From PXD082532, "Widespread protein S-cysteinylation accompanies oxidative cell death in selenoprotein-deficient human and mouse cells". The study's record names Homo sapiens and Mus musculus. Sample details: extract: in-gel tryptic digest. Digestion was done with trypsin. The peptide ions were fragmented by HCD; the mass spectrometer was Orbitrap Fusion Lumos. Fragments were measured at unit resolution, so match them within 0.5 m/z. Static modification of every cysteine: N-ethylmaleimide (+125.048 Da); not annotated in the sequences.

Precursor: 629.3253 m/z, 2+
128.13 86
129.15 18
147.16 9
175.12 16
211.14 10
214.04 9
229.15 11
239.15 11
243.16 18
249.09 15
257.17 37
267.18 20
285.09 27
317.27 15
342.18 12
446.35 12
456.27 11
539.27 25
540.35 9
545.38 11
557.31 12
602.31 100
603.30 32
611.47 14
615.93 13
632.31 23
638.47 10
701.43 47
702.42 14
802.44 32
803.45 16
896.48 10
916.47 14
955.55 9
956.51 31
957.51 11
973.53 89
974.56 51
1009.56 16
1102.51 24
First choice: [Acetyl]-LEGNTVGVEAAR (confidence 80%)
Measured neutral mass: 1256.636 Da
Marked peaks: 602.31 = y6, 973.53 = y10, 128.13 = a1, 974.56 = y10 isotope, 701.43 = y7, 257.17 = a2, 802.44 = y8, 603.30 = y6 isotope, 956.51 = y10-NH3, 285.09 = b2, 539.27 = b5-H2O, 1102.51 = y11, 267.18 = b2-H2O, 803.45 = y8 isotope, 175.12 = y1, 317.27 = y3, 916.47 = y9, 702.42 = y7 isotope, 557.31 = b5, 446.35 = y4, 342.18 = b3, 229.15 = y2-NH3, 957.51 = y10-NH3 isotope, 545.38 = y5, 456.27 = b4, 955.55 = y10-H2O, 540.35 = b5-H2O isotope